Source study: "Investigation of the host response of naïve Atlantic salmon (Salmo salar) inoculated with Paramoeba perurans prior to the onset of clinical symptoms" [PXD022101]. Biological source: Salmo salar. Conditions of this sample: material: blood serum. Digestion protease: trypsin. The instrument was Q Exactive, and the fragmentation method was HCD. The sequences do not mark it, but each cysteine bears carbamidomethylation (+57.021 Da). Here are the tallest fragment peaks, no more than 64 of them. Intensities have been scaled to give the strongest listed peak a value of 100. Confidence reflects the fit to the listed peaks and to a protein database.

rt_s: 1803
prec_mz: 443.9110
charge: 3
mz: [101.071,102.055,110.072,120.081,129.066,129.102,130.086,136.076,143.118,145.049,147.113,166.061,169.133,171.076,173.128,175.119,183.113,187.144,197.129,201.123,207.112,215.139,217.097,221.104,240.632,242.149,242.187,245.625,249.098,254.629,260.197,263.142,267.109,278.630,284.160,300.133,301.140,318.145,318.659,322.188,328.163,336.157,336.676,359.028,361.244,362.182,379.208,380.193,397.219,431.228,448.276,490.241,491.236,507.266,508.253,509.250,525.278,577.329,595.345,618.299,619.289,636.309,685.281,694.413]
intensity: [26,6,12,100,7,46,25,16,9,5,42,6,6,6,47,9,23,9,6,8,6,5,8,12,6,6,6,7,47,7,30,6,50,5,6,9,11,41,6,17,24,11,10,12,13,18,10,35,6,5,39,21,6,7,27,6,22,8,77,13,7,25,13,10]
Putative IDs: {"EHLQQVFSTLK": "99%"}
Modifications: none | Chemical formula: C60H96N16O18 | Theoretical neutral mass: 1328.7089 Da | Precursor error: +1.7 ppm | Share of listed intensity explained: 71% | Backbone bonds with an ion: 9 of 10 | Species: Salmo salar | Observed mass: 1328.711 Da | Residues the ladder does not order: E1-H2
What each peak is:
101.071 immonium Q
102.055 a1
110.072 immonium H
120.081 immonium F
129.102 y1-18
130.086 y1-17
147.113 y1
187.144 int(TL-28)
197.129 int(TL-18)
215.139 int(TL)
242.149 int(LQ)
242.187 y2-18
245.625 b4-18^2
249.098 b2-18
254.629 b4^2
260.197 y2
267.109 b2
318.145 int(FST-18)
318.659 b5^2
336.157 int(FST)
361.244 y3
362.182 b3-18
379.208 int(HLQ)
380.193 b3
448.276 y4
490.241 b4-18
507.266 int(HLQQ)
508.253 b4
577.329 y5-18
595.345 y5
618.299 b5-18
619.289 b5-17
636.309 b5
694.413 y6